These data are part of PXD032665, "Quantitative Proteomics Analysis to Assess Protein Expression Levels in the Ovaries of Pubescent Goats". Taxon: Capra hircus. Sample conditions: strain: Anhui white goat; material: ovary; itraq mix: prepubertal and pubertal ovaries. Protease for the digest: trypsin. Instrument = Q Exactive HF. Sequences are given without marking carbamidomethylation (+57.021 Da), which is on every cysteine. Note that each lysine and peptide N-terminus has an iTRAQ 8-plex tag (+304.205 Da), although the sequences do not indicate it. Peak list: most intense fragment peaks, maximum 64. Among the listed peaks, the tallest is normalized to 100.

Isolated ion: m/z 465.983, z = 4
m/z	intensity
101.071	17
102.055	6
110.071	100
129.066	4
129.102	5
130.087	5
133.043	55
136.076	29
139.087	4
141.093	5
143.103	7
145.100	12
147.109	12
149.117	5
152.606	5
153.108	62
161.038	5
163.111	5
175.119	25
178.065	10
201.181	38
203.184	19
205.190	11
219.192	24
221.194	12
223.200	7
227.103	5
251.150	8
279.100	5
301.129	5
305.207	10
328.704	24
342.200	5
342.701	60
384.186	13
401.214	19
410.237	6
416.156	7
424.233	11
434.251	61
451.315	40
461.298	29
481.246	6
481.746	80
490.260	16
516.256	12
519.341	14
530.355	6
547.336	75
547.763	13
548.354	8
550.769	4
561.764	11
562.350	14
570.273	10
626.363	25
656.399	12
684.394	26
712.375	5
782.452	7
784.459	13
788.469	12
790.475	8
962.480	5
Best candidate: ELHYDCCQK
ID confidence: firm
Formula: C65[13C]14H125N21[15N]2O24S2
Theoretical neutral mass: 1859.9120 Da
Matched intensity: 54%
Backbone bonds with an ion: 7 of 8
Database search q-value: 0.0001
Fragment annotation:
101.071	17	imm Q
102.055	6	imm E
110.071	100	imm H
129.066	4	unassigned
129.102	5	unassigned
130.087	5	unassigned
133.043	55	imm C(cam)
136.076	29	imm Y
139.087	4	unassigned
141.093	5	unassigned
143.103	7	unassigned
145.100	12	unassigned
147.109	12	unassigned
149.117	5	unassigned
152.606	5	unassigned
153.108	62	unassigned
161.038	5	unassigned
163.111	5	unassigned
175.119	25	unassigned
178.065	10	unassigned
201.181	38	unassigned
203.184	19	unassigned
205.190	11	unassigned
219.192	24	unassigned
221.194	12	unassigned
223.200	7	unassigned
227.103	5	unassigned
251.150	8	internal LH
279.100	5	unassigned
301.129	5	internal HY
305.207	10	unassigned
328.704	24	unassigned
342.200	5	unassigned
342.701	60	b3++
384.186	13	unassigned
401.214	19	unassigned
410.237	6	unassigned
416.156	7	internal HYD
424.233	11	b4++
434.251	61	b1
451.315	40	y1
461.298	29	unassigned
481.246	6	unassigned
481.746	80	b5++
490.260	16	unassigned
516.256	12	unassigned
519.341	14	a2
530.355	6	unassigned
547.336	75	b2
547.763	13	unassigned
548.354	8	unassigned
550.769	4	unassigned
561.764	11	b6++
562.350	14	y2-NH3
570.273	10	unassigned
626.363	25	unassigned
656.399	12	a3
684.394	26	b3
712.375	5	unassigned
782.452	7	unassigned
784.459	13	unassigned
788.469	12	unassigned
790.475	8	unassigned
962.480	5	b5